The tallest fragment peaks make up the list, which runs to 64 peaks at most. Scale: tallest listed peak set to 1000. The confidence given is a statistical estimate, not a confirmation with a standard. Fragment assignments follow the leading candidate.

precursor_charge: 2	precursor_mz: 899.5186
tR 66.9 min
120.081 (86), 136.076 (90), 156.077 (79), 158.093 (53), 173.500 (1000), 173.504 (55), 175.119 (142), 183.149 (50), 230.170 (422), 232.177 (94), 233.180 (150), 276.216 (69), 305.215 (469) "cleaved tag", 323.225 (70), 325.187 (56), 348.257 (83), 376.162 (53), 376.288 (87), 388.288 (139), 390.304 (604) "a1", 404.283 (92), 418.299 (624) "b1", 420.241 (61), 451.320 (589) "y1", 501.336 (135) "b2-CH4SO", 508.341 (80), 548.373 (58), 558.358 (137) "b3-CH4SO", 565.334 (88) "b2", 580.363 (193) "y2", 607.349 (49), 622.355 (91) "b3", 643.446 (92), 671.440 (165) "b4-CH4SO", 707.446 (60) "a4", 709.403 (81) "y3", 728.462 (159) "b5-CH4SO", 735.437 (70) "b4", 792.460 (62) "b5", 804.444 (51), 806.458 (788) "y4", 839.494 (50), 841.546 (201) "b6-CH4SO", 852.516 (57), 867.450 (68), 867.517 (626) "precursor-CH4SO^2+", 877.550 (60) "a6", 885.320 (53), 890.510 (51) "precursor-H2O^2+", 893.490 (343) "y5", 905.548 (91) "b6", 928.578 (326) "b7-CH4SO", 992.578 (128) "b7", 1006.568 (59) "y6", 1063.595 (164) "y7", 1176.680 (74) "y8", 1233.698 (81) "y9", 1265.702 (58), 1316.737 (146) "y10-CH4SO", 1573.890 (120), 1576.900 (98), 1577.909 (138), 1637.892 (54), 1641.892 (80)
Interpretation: [TMTpro]-IM[Oxidation]GLGLSPEEK[TMTpro]
Match confidence: confident, 99%
Calculated mass: 1797.0203 Da | Matched intensity: 62% | Bond coverage: 10 of 10 | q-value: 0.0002 | From protein: Apoptosis-inducing factor 1, mitochondrial (Aifm1, Q9JM53) | Location: 98-108 | Organism: Rattus norvegicus

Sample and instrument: Sample origin: Rattus norvegicus. The sample: material: whole brain. Cleaved with trypsin. Instrument: Orbitrap Fusion (fragmentation by HCD).